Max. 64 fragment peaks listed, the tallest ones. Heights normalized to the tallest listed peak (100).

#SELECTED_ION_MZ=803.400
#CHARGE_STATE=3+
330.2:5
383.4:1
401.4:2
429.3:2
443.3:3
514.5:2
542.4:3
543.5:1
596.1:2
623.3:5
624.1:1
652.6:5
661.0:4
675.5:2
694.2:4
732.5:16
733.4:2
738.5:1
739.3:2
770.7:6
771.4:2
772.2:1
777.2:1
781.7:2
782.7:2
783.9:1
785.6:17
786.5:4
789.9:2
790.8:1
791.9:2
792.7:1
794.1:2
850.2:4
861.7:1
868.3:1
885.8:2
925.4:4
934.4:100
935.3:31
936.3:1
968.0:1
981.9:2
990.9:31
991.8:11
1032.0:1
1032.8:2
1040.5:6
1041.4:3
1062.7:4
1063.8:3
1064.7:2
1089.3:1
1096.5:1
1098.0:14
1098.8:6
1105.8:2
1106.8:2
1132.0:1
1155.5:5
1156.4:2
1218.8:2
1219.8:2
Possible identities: {"VDDVLPAHEEIKEEESIEQAK": "99%"}
Modifications: none
Formula: C103H166N26O40
Calculated monoisotopic mass: 2407.1755 Da
Matched intensity: 62%
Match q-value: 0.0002
Measured neutral mass: 2407.178 Da
Residues the ladder does not order: H8-E10, S16-K21
Matched peaks: b3 330.2; b5 542.4; b5+i 543.5; y10^2 596.1; y16^3 623.3; y11^2 652.6; y17^3 661.0; y6 675.5; y19^3 732.5; y20^3 770.7; y14^2 850.2; y15^2 885.8; y16^2 934.4; y17^2 990.9; y18^2 1040.5; y9 1062.7; y9+i 1063.8; y19^2 1098.0; b10 1105.8; b11 1218.8; b11+i 1219.8

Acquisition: The sample was prepared from Selaginella moellendorffii. Sample conditions: run type: fraction series; material: green tissue; extract: native protein extract, size exclusion chromatography; fraction: SEC fraction 05. The protease used was trypsin. The data come from Orbitrap Fusion Lumos. Fragment tolerance: 0.5 m/z.